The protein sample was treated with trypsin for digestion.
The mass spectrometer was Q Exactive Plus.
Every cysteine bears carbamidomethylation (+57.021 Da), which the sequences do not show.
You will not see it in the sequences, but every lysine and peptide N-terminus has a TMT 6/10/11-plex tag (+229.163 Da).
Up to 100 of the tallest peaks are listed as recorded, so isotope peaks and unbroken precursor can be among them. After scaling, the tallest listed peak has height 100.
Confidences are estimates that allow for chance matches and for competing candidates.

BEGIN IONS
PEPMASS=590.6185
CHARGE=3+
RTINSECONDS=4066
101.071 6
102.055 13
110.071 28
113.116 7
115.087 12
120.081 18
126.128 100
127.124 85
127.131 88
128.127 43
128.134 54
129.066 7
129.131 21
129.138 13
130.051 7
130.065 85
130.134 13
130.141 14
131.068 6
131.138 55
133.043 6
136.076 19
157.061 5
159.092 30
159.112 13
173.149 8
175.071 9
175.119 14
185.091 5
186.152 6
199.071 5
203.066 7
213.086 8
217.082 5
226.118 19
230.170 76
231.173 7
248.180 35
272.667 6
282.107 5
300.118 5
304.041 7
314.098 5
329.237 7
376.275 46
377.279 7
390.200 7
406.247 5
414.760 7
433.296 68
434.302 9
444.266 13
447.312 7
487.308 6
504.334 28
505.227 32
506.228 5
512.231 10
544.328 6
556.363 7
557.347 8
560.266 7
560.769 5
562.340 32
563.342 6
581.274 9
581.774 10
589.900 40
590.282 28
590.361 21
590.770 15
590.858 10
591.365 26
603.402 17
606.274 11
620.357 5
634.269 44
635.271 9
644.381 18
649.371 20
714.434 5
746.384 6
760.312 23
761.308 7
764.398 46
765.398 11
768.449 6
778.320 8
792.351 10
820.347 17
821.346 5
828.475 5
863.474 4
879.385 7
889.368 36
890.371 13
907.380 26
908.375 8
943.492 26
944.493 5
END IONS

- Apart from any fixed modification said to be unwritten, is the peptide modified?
  Yep: deamidation on N7.

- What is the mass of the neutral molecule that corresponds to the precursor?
  In daltons, 1768.834, from (m/z − 1.00728) × 3.

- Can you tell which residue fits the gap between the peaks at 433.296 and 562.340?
  gap=129.044; residue=glutamate (E); residue mass=129.043

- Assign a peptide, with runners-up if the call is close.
  CDEWSVN(deam)SEGK
Confidence: near certain, 99%
Not ruled out: none in contention

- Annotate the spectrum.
  126.128 is tag reporter, 127.131 is tag reporter, 127.124 is tag reporter, 230.170 is cleaved tag, 433.296 is y2, 131.138 is tag reporter, 128.134 is tag reporter, 376.275 is y1, 764.398 is y5, 634.269 is b3, 128.127 is tag reporter, 889.368 is b5-H2O, 505.227 is b2, 562.340 is y3, 159.092 is imm. W, 907.380 is b5, 129.131 is tag reporter, 649.371 is y4, 820.347 is b4, 130.141 is tag reporter, 102.055 is imm. E, 890.371 is b5-H2O isotope, 129.138 is tag reporter, 130.134 is tag reporter, 606.274 is a3, 765.398 is y5 isotope, 792.351 is a4, 635.271 is b3 isotope, 434.302 is y2 isotope, 908.375 is b5 isotope, 390.200 is b1, 879.385 is a5, 231.173 is cleaved tag isotope, 377.279 is y1 isotope, 272.667 is y3-H2O²⁺, 746.384 is y5-H2O, 133.043 is imm. C(cam), 563.342 is y3 isotope, 544.328 is y3-H2O, 506.228 is b2 isotope, 821.346 is b4 isotope, 863.474 is y6

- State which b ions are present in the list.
  b1, b2, b3, b4 and b5.

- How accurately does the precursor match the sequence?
  The calculated m/z comes out at 590.6187, for an error of -0.4 ppm.